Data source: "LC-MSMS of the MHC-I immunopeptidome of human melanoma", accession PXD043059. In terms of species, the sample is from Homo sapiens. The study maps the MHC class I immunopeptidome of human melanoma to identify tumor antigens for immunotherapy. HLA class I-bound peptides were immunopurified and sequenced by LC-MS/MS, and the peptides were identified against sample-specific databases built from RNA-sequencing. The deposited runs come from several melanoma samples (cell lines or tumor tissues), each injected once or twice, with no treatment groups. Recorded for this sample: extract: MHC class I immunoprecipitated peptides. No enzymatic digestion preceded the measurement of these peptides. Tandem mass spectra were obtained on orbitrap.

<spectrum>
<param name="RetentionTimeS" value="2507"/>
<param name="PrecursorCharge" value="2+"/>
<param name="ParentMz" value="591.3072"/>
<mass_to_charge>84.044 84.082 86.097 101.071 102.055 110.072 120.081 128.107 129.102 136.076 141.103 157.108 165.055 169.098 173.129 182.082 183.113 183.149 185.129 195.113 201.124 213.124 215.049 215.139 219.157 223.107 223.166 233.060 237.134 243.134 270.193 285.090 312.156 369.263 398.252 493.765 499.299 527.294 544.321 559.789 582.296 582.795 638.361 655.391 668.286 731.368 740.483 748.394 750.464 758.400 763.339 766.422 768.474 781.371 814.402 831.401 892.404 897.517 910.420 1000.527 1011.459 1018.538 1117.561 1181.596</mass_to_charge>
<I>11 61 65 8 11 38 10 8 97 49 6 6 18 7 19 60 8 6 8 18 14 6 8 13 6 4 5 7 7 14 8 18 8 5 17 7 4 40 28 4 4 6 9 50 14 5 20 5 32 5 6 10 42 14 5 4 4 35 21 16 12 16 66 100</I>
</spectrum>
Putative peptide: RIQEKLECY
Probability correct: 0.99
Also possible: -
Elemental formula: C51H84N14O16S
Mass error: +7.4 ppm
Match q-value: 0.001
Source protein: Ribosomal oxygenase 2 (RIOX2, Q8IUF8)
Residues: 149-157
Fragment matches: y1 182.082 | y2 285.090 | b2 270.193 | b3 398.252 | b4 527.294 | b5 655.391 | b6 768.474 | b7 897.517 | b8 1000.527 | b5-NH3 638.361 | b6-H2O 750.464 | a4 499.299 | a6 740.483 | p-H2O++ 582.296 | p-NH3++ 582.795 | p 1181.596 | imm E-H2O 84.044 | imm K-NH3 84.082 | imm L/I 86.097 | imm Q 101.071 | imm E 102.055 | imm Y 136.076